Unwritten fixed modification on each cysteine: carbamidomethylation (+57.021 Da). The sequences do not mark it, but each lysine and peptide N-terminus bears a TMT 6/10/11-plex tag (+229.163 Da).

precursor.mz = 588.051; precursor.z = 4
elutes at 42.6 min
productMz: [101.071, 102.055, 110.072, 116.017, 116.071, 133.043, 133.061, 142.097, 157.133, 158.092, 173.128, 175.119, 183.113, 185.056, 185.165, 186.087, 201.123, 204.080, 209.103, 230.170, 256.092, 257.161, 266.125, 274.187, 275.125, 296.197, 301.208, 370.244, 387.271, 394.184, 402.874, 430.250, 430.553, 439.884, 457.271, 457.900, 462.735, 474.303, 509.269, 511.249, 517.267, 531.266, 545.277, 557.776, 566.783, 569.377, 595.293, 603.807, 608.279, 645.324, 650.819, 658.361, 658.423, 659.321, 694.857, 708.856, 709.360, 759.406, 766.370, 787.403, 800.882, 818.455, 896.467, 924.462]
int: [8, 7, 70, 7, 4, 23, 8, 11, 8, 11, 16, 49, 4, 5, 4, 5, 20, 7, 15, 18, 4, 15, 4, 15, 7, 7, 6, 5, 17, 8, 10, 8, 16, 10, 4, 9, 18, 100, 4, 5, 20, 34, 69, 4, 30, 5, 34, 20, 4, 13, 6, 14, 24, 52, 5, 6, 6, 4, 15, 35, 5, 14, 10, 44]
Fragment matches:
y1+ +R	175.12
y2+ +V	274.19
y3+ +L	387.27
y4+ +S	474.30
y6+ +AL	658.42
y7+ +C	818.46
b1+ +A	301.21
b2+ +E	430.25
b3+ +D	545.28
b4+ +I	658.36
b5+ +E	787.40
b6+ +H	924.46
b6++	462.74
b7++ +H	531.27
b8++ +A	566.78
b9++ +G	595.29
b10++ +Q	659.32
b10+++	439.88
b11++ +V	708.86
b12++ +D	766.37
b12+++	511.25
y1-NH3+	158.09
y2-NH3+	257.16
y3-NH3+	370.24
y5-H2O+	569.38
b8-H2O++	557.78
a5+	759.41
a6+	896.47
internal-LS-CO	173.13
internal-LS-H2O	183.11
internal-GQ	186.09
internal-LS	201.12
internal-HA	209.10
internal-HAG	266.13
internal-HH	275.13
internal-HAGQ	394.18
Q immonium	101.07
E immonium	102.06
H immonium	110.07
C(cam) immonium	133.04
whole tag	230.17
b11++ isotope	709.36
Ranked matches: {"AEDIEHHAGQVDCALSLVR": "99%"}
PTMs: only the fixed ones | Elemental formula: C96[13C]4H162N29[15N]O33S | Calculated monoisotopic mass: 2348.1746 Da | Explained intensity: 83% | Cleavages seen: 17 of 18 | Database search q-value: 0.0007 | Taxon: Mus musculus | Residues whose order the peaks leave open: A14-L15

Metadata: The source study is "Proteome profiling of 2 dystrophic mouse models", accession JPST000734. Species sampled: Mus musculus. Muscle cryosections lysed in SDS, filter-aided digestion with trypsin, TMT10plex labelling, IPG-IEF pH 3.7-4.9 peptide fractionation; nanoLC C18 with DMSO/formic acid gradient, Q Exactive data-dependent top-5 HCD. The sample: strain: C57BL/6 background; material: tibialis anterior muscle; health: mixed: healthy and Duchenne muscular dystrophy models; multiplexed genotypes: wild type, mdx, mdx52 (3 mice each); fraction: IEF fraction 56. The proteins had been digested by trypsin. Instrument = Q Exactive; fragmentation = HCD.